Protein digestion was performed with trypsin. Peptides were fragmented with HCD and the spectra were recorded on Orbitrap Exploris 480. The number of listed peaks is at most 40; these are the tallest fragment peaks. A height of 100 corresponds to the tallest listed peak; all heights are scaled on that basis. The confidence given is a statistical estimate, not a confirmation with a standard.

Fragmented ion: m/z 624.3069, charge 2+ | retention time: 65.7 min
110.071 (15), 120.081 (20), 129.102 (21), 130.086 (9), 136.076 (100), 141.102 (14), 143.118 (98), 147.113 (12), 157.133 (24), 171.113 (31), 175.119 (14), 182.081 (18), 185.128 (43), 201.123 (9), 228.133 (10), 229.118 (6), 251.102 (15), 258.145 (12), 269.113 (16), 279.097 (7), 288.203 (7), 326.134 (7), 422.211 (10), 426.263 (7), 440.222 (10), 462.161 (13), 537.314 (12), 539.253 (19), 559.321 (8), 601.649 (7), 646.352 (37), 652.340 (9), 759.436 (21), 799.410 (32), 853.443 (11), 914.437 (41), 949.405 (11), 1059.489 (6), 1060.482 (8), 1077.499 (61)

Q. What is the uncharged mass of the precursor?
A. The calculation (m/z − 1.00728) × 2 returns 1246.599 Da.

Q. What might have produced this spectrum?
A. AVYDFDRFSK, 0.99

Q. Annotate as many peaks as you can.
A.
147.113  y1
537.314  y4
652.340  y5
799.410  y6
914.437  y7
1077.499  y8
539.253  y8^2
171.113  b2
129.102  y1-18
130.086  y1-17
1059.489  y8-18
1060.482  y8-17
143.118  a2
251.102  internal-YD-28
279.097  internal-YD
120.081  imm. F
136.076  imm. Y